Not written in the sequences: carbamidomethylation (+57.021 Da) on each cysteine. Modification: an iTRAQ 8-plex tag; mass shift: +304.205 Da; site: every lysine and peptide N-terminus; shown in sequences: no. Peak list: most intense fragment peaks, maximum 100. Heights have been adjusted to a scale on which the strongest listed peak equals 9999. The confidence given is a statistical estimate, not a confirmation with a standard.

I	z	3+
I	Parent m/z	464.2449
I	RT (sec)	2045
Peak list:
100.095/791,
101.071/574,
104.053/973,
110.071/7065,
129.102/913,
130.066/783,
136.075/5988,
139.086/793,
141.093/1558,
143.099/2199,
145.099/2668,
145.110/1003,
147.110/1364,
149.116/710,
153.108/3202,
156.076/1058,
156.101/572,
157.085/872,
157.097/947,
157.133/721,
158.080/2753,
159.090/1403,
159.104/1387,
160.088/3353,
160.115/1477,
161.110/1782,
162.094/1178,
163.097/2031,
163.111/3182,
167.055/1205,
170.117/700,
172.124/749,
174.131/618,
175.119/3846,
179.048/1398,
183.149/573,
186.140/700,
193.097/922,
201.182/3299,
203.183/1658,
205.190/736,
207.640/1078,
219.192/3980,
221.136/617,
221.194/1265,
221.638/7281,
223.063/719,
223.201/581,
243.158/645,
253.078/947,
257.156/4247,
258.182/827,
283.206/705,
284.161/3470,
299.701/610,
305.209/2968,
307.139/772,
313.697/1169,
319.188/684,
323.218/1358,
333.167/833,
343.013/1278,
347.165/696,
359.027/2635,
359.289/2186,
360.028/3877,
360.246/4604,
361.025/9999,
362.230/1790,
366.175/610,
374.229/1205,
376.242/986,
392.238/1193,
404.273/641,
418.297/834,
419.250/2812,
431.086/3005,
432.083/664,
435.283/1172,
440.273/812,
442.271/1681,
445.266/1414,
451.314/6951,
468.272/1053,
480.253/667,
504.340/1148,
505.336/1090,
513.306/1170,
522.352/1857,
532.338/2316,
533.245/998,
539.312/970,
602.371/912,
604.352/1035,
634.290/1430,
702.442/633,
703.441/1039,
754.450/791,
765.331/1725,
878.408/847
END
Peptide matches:
- HALMTWGDR (near certain, 99%)
Theoretical neutral mass: 1389.7130 Da
Species: Penaeus vannamei
Observed mass: 1389.713 Da
Order taken from the database: G7-D8
Labelled peaks:
* 175.12 = y1+
* 347.17 = y3+
* 533.25 = y4+
* 634.29 = y5+
* 765.33 = y6+
* 878.41 = y7+
* 442.27 = b1+
* 221.64 = b1++
* 513.31 = b2+
* 257.16 = b2++
* 313.70 = b3++
* 104.05 = immonium M
* 110.07 = immonium H
* 159.09 = immonium W
* 305.21 = intact tag

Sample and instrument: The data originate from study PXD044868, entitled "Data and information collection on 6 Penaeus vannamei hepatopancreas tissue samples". Sample organism: Penaeus vannamei. The sample: material: hepatopancreas; treatment: white spot syndrome virus infection; time: 12 h post infection. Digestion was done with trypsin. Spectra were acquired on Q Exactive HF.